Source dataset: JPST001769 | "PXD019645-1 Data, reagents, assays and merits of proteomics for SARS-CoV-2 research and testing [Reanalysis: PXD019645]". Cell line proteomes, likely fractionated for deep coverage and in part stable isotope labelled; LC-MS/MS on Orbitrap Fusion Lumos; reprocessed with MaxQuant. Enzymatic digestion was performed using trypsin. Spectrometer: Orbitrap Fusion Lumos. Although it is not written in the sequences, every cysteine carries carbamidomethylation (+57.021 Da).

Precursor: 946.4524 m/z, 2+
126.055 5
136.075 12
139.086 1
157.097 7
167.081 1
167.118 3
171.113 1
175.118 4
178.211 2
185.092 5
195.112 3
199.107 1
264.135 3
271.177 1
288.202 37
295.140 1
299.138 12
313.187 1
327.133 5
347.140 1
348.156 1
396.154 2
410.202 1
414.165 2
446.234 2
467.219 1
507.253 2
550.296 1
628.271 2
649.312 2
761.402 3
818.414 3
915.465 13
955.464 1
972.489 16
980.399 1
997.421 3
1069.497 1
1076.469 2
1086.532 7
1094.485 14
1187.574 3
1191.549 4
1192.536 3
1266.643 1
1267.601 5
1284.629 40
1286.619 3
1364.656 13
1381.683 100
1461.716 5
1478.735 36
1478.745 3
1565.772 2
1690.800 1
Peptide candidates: {"YYSPPPTNGPGPNFDLR": 0.99}
Modifications: none
Chemical formula: C87H122N22O26
Theoretical neutral mass: 1890.8901 Da
Mass error: +0.1 ppm
Matched intensity: 86%
Bonds covered: 12 of 16
Measured neutral mass: 1890.890 Da
Explained peaks: 136.075: imm(Y), 157.097: internal SP-CO, 167.081: internal SP-H2O, 167.118: internal PP-CO, 171.113: internal PT-CO, 175.118: y1, 185.092: internal SP, 195.112: internal PP, 199.107: internal PT, 271.177: y2-NH3, 288.202: y2, 299.138: a2, 327.133: b2, 348.156: internal YSP, 396.154: b3-H2O, 410.202: internal PPTN, 414.165: b3, 507.253: internal PPPTN, 550.296: y4, 628.271: internal PGPNFD, 818.414: y7, 915.465: y8, 955.464: y9-NH3, 972.489: y9, 1069.497: y10-NH3, 1086.532: y10, 1187.574: y11, 1267.601: y12-NH3, 1284.629: y12, 1364.656: y13-NH3, 1381.683: y13, 1461.716: y14-NH3, 1478.735: y14, 1565.772: y15